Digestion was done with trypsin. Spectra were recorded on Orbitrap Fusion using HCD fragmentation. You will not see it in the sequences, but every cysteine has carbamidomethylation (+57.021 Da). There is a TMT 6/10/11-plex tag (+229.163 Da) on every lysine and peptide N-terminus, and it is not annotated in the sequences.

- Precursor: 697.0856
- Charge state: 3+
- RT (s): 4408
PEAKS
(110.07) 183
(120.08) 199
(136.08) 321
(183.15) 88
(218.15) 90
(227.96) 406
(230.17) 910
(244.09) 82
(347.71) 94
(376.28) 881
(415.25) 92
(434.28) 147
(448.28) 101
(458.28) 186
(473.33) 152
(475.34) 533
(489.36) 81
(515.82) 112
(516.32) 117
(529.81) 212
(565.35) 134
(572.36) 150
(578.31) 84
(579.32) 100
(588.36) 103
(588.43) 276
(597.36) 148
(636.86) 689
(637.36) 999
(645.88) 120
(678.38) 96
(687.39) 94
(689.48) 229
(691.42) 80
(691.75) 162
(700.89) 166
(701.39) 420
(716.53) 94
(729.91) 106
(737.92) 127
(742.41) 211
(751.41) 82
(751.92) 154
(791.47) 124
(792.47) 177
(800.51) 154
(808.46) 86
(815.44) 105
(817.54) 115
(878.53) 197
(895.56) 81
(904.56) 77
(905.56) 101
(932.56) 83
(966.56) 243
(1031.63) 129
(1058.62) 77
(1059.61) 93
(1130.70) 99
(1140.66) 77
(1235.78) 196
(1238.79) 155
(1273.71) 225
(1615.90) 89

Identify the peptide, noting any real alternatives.
LDRPIAYVDQTLVK (0.99)

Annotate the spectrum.
136.08 [Imm-Y] | 230.17 [whole tag] | 244.09 [int DQ] | 347.71 [b4-NH3 2+] | 376.28 [y1] | 448.28 [b6 2+] | 458.28 [b2] | 475.34 [y2] | 516.32 [y7 2+] | 529.81 [b7 2+] | 588.43 [y3] | 597.36 [b3-NH3] | 636.86 [b9 2+] | 637.36 [b9 2+ 13C] | 689.48 [y4] | 700.89 [b10 2+] | 742.41 [b11-H2O 2+] | 751.41 [b11 2+] | 800.51 [y5-NH3] | 817.54 [y5] | 878.53 [b6-NH3] | 895.56 [b6] | 932.56 [y6] | 1031.63 [y7] | 1058.62 [b7] | 1140.66 [b8-NH3]

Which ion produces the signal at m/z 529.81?
That's b7 2+ at m/z 529.81, in other words the first 7 residues (LDRPIAY), charge 2+.